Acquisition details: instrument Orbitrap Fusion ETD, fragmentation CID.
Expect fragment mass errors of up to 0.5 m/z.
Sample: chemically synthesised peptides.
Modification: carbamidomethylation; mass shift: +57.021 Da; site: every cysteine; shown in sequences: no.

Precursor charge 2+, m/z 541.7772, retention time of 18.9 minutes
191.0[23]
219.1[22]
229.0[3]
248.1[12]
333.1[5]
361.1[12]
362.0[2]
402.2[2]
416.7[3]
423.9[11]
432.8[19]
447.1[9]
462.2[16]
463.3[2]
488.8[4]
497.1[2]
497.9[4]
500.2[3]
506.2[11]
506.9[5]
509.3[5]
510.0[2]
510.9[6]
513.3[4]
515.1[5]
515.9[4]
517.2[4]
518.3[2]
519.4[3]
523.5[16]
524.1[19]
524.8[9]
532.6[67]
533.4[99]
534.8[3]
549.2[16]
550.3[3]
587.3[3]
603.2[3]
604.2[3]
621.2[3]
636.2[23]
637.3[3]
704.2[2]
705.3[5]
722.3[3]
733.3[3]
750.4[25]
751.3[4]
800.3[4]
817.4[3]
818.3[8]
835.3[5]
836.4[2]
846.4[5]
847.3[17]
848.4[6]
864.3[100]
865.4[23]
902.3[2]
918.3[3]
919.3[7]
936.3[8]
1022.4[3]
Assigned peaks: 864.3 y8, 532.6 parent-H2O^2+, 750.4 y7, 865.4 y8 13C, 191.0 a2, 636.2 y6, 219.1 b2, 432.8 y8^2+, 847.3 y8-NH3, 462.2 y4, 549.2 y5, 248.1 y2, 361.1 y3, 506.2 y9^2+ or a5, 447.1 b4, 818.3 b8-NH3, 936.3 b9, 919.3 b9-NH3, 848.4 y8-NH3 13C, 705.3 b7-NH3, 835.3 b8, 333.1 b3, 846.4 y8-H2O, 751.3 y7 13C, 517.2 b5-NH3, 603.2 b6-H2O, 637.3 y6 13C, 621.2 b6, 550.3 y5 13C, 918.3 b9-H2O, 817.4 b8-H2O, 722.3 b7, 733.3 y7-NH3, 463.3 y4 13C, 704.2 b7-H2O, 836.4 b8 13C, 362.0 y3 13C
Peptide: AFNNSSTLTK [99%]
Mods: none
Chemical formula: C46H75N13O17
Monoisotopic mass: 1081.5404 Da
Share of listed intensity explained: 68%
Bond coverage: 8 of 9
Observed mass: 1081.540 Da